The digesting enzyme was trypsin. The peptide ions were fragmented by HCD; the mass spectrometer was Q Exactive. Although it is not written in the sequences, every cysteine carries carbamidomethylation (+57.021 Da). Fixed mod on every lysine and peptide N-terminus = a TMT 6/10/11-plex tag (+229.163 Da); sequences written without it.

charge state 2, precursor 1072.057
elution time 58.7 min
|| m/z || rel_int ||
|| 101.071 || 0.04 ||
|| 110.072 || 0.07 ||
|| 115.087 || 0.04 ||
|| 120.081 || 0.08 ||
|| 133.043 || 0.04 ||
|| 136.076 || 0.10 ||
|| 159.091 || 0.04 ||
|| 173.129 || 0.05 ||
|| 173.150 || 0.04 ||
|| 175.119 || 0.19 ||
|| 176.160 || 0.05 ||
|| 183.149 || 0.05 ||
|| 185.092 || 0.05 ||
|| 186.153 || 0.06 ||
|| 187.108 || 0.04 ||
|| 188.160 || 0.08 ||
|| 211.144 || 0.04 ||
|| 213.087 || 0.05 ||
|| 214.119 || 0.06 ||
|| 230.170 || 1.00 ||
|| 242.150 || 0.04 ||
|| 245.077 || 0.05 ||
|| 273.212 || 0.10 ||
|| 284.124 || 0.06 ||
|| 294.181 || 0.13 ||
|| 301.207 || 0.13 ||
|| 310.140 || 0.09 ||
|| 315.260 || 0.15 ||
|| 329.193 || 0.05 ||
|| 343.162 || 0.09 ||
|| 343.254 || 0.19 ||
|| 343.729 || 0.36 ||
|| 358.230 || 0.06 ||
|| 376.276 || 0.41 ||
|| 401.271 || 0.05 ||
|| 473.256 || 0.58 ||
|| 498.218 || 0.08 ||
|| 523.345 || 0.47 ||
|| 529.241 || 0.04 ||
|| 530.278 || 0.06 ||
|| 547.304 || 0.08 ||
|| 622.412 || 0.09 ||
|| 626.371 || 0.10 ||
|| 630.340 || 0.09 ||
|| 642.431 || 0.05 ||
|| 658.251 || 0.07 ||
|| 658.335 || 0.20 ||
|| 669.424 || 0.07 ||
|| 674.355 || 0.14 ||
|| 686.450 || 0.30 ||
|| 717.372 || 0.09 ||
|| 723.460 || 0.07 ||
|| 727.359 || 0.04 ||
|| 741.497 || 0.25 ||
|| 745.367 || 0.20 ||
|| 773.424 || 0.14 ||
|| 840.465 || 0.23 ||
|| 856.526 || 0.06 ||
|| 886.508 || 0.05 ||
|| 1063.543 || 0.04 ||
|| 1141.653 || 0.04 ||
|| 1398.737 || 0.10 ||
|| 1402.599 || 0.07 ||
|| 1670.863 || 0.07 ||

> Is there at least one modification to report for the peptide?
Yes. Present: deamidation on N3.

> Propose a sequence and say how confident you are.
AGN[+0.9840]GQSPCGVEDVLQLLR
Reliability: near certain

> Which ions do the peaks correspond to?
y1	175.119
y5	642.431
y6	741.497
y7	856.526
y10	1141.653
y12	1398.737
y15	1670.863
b1	301.207
b2	358.230
b3	473.256
b4	530.278
b5	658.335
b6	745.367
b12	1402.599
b6-18	727.359
a1	273.212
a5	630.340
a6	717.372
precursor-17^2	1063.543
PCGVED internal	658.251
imm. Q	101.071
imm. C(cam)	133.043
cleaved tag	230.170